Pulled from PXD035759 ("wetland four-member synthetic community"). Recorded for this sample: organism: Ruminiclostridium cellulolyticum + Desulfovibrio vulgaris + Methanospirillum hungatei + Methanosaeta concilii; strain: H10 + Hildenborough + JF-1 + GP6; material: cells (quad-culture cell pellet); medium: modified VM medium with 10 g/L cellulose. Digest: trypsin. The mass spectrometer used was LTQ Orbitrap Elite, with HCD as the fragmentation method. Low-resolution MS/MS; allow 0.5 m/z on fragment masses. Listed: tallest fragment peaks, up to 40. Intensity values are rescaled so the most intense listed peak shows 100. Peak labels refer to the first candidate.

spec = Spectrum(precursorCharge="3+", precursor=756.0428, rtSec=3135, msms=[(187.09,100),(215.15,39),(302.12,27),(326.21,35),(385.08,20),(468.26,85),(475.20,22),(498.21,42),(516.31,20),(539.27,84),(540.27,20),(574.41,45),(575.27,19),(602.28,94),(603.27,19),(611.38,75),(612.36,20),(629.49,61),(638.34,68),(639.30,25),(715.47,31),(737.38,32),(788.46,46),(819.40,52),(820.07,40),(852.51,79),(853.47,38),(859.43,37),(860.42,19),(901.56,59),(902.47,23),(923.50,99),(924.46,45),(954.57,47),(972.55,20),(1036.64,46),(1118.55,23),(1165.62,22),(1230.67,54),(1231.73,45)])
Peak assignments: {"y(4)": 468.26, "y(5) +A": 539.27, "y(6) +V": 638.34, "y(7) +V": 737.38, "y(8) +D": 852.51, "y(9) +A": 923.50, "y(10) +I": 1036.64, "y(11) +E": 1165.62, "y(15)^2+": 819.40, "b(2) +TI": 215.15, "b(5) +DEG": 516.31, "b(6) +L": 629.49, "b(9) +PLD": 954.57, "b(11) +FE": 1230.67, "b(6)-H2O": 611.38, "a(2)": 187.09, "a(3)": 302.12, "y(5) 13C": 540.27, "b(6)-H2O 13C": 612.36, "y(6) 13C": 639.30, "y(8) 13C": 853.47, "y(9) 13C": 924.46, "b(11) 13C": 1231.73}
Putative peptide: TIDEGLPLDFEIADVVASSM[Oxidation]K
Assignment confidence: near certain, 99%
PTMs: oxidation on M20; Monoisotopic mass: 2265.1086 Da; Error: -0.9 ppm; Matched intensity: 66%; Backbone bonds with an ion: 12 of 20; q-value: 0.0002; Measured neutral mass: 2265.107 Da